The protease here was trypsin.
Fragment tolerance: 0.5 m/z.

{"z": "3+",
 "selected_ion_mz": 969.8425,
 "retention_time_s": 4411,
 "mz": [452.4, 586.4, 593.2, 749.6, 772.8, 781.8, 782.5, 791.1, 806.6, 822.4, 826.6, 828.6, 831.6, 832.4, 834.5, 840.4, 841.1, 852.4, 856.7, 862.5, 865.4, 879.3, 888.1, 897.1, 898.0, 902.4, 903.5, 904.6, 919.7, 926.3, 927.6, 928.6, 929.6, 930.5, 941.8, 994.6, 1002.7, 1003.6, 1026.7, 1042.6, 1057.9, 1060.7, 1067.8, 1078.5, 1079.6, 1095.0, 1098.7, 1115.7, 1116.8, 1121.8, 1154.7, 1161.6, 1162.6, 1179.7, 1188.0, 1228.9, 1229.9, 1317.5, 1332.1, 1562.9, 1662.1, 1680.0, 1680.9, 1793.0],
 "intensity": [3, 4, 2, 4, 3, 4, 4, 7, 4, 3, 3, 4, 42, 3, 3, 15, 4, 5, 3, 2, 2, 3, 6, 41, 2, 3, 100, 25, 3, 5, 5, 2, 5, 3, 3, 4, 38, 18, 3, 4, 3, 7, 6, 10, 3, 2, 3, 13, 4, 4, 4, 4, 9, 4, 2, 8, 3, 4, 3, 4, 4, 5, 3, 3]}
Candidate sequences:
* SGSADDATFLLTNADTVIIVPGYGLAVAR, 90%
Calculated mass: 2906.5026 Da | Mass error: +1.1 ppm | Matched intensity: 74% | Stretches of unproven order: S1-F9, N13-A14, D15-T16, G24-R29
Annotation:
y6	586.4
y7	749.6
y8	806.6
y9	903.5
y9^2	452.4
y10	1002.7
y11	1115.7
y12	1228.9
y15^2	772.8
b9	852.4
b11	1078.5
b12	1179.7
b16^2	791.1
b17	1680.0
b17^2	840.4
b18	1793.0
b18^2	897.1
y11-NH3	1098.7
b9-H2O	834.5
b12-NH3	1162.6
b17-H2O^2	831.6
y9 M+1	904.6
y10 M+1	1003.6
b11 M+1	1079.6
y11 M+1	1116.8
y12 M+1	1229.9
b17 M+1	1680.9